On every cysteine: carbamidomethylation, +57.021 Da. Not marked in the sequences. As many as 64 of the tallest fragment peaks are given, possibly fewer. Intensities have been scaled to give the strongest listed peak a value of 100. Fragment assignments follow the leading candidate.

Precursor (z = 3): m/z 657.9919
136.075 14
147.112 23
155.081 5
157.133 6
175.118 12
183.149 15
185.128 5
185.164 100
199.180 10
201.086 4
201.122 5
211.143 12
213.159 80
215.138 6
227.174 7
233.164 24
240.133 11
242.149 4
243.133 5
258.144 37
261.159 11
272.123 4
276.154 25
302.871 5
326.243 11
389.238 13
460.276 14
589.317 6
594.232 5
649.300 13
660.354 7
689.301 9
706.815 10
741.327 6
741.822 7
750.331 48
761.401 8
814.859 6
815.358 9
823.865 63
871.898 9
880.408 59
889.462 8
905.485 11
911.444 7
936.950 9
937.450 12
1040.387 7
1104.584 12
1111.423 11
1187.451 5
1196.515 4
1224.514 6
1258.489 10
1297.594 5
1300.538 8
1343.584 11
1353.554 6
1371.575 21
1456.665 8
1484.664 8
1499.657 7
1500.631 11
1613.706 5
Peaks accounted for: none
Potential peptides: no peptide assigned
Neutral mass: 1970.954 Da

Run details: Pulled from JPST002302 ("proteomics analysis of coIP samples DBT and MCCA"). The sample is from Mus musculus. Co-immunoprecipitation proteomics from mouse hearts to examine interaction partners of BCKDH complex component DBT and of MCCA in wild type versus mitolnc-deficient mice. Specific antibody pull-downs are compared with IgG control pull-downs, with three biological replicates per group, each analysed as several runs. Sample details: genotype: wild type; treatment: anti-MCCA antibody pull-down. Protease used: trypsin. Instrument used: Q Exactive. Fragmentation used: HCD.